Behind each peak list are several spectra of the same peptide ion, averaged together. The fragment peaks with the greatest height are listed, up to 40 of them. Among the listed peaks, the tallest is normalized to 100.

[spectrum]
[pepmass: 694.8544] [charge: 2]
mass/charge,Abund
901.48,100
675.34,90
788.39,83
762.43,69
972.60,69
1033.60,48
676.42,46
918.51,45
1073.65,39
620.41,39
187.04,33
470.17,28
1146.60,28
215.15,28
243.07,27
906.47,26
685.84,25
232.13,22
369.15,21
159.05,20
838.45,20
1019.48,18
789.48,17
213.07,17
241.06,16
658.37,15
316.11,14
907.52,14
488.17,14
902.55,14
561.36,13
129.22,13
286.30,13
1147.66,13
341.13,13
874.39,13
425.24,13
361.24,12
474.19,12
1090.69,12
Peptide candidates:
* GEETALINSLEGR (prob. 0.99)
Modifications: none | Molecular formula: C57H97N17O23 | Intensity explained: 58% | Backbone bonds with an ion: 10 of 12 | Organism: Escherichia coli
Ions assigned: y8 (901.48), y6 (675.34), y7 (788.39), y9 (972.60), y6 M+1 (676.42), y10 (1073.65), b2 (187.04), b5-18 (470.17), y2-17 (215.15), p-18^2 (685.84), y2 (232.13), a2 (159.05), y7 M+1 (789.48), b3 (316.11), b5 (488.17), y8 M+1 (902.55), y5 (561.36), y3 (361.24), y4 (474.19)

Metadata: The sample material stems from Escherichia coli. The spectra were recorded with HCD fragmentation. MS2 resolution: low (0.5 m/z tolerance).